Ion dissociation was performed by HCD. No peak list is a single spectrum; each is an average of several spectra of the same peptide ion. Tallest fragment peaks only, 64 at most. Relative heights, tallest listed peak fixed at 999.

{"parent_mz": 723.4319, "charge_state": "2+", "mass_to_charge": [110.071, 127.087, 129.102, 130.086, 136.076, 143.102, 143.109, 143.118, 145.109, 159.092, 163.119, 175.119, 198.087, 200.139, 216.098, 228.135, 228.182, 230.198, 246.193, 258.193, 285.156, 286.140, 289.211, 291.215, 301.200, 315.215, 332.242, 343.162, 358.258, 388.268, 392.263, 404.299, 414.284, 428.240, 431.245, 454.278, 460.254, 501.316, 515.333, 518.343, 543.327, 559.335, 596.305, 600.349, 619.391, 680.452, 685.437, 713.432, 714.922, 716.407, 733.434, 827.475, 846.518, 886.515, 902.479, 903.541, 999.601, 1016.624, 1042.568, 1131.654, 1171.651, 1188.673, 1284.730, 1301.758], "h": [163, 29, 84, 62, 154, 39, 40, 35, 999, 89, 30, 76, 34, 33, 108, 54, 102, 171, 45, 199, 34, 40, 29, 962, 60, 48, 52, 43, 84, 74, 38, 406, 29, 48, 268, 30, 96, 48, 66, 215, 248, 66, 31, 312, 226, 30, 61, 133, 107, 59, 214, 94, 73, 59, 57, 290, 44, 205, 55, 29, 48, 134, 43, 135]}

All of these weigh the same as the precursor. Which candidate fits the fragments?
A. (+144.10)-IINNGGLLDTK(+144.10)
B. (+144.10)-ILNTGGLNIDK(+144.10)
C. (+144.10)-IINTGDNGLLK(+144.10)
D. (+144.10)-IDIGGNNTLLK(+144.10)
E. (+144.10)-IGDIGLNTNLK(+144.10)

E, i.e. (+144.10)-IGDIGLNTNLK(+144.10). b and y ions matched in the spectrum: 6 for A, 3 for B, 5 for C, 9 for D and 17 for E.

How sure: 0.99
Peak labels:
145.109	intact tag
198.087	internal NT-H2O
200.139	internal LN-CO
216.098	internal NT
228.135	internal LN
230.198	a1
258.193	b1
285.156	internal GLN
286.140	internal GDI
291.215	y1
315.215	b2
343.162	internal GDIG
404.299	y2
501.316	y3-NH3
515.333	a4
518.343	y3
543.327	b4
600.349	b5
619.391	y4
685.437	a6
713.432	b6
714.922	precursor-NH3++
716.407	y5-NH3
733.434	y5
827.475	b7
846.518	y6
886.515	y7-NH3
903.541	y7
999.601	y8-NH3
1016.624	y8
1042.568	b9
1131.654	y9
1171.651	y10-NH3
1188.673	y10